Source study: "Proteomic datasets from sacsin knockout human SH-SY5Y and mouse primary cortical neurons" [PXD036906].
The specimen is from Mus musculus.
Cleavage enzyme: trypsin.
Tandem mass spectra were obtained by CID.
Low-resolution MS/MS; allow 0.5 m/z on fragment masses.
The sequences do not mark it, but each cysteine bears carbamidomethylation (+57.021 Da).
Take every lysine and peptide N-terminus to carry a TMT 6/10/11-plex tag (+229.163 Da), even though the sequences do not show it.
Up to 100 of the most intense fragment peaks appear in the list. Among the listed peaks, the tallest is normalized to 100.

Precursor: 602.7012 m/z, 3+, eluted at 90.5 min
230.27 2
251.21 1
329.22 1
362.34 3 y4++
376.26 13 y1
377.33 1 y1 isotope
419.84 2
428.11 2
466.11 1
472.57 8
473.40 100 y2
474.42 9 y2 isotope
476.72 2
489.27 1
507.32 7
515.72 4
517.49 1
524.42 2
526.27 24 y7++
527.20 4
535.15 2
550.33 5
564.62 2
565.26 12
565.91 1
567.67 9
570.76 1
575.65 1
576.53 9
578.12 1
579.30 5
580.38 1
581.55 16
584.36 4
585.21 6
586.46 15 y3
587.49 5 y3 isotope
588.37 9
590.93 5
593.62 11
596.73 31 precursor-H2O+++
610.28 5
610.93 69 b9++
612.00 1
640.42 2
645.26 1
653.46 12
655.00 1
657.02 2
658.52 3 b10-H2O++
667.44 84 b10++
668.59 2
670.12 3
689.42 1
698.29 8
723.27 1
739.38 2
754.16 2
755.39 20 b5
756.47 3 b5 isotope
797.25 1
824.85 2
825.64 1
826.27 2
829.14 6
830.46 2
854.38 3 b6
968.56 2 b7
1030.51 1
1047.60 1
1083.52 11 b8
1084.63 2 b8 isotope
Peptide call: VVVLDVNDHIPK [confident]
Modified residues: only the fixed ones
Intensity explained: 67%
Bond coverage: 7 of 11
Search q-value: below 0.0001
Protein: Protocadherin gamma A11 (Pcdhga11, Q91XY8)
Protein's organism: Mus musculus
Order not fixed by the main ion series: V1-D5